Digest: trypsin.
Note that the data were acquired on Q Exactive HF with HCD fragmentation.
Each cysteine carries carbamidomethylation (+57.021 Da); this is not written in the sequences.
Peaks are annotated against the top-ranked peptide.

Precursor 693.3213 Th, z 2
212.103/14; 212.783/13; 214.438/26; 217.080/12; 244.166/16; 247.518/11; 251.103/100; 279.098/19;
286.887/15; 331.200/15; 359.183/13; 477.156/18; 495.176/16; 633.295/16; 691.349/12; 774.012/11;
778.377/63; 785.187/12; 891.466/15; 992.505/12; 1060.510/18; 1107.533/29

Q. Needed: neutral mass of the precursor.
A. 1384.628 Da. Working: subtract the proton mass 1.00728 from the m/z, then multiply by 2.

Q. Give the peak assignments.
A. 244.17 y2 +PK; 331.20 y3 +S; 691.35 y5 +K[Lactyl]C; 778.38 y6 +S; 891.47 y7 +L; 992.51 y8 +T; 1107.53 y9 +D; 279.10 b2 +DY; 495.18 b4 +DT; 477.16 b4-18; 251.10 a2

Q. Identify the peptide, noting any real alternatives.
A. DYDTLSK[Lactyl]CSPK
Probability: 90%

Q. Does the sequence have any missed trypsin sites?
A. No missed sites.